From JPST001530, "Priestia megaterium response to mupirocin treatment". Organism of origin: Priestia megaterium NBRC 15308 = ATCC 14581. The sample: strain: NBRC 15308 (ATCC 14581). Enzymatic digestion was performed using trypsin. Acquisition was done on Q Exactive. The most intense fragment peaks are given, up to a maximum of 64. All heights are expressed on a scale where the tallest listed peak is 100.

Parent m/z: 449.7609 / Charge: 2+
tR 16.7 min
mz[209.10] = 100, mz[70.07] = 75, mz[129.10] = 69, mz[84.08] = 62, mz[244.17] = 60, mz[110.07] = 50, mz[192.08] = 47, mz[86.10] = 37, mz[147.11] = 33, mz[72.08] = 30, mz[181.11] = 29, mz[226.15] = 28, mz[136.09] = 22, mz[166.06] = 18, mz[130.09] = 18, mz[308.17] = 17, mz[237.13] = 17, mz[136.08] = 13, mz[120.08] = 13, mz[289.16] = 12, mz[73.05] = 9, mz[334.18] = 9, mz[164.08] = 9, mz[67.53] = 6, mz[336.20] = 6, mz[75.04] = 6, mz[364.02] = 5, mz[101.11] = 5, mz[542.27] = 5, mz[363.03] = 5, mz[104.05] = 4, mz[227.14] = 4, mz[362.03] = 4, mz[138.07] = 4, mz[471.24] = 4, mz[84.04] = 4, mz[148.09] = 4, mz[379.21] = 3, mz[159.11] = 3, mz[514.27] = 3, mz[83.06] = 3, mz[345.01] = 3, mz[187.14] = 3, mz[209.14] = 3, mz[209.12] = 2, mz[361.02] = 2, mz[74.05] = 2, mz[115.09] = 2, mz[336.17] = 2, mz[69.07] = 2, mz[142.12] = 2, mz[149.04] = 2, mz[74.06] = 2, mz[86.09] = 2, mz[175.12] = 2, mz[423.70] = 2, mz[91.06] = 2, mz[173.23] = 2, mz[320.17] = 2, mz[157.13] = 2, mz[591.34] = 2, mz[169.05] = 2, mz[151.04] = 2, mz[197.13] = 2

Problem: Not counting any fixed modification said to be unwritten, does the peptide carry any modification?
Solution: No reportable modification.

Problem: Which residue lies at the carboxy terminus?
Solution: Lysine, K.

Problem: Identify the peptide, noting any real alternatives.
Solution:
1. AHVAYIPK (99%)

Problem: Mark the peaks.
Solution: y1 = 147.11, y2 = 244.17, b2 = 209.10, b3 = 308.17, b4 = 379.21, b5 = 542.27, y1-H2O = 129.10, y1-NH3 = 130.09, y2-H2O = 226.15, y2-NH3 = 227.14, a2 = 181.11, int(HV) = 237.13, int(VAY) = 334.18, int(HVAY) = 471.24, imm. P = 70.07, imm. V = 72.08, imm. K-NH3 = 84.08, imm. L/I = 86.10, imm. K = 101.11, imm. H = 110.07, imm. Y = 136.08

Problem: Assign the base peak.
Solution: m/z 209.10 = b2; the first 2 residues (AH), charge 1+.

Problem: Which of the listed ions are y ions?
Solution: y1 and y2.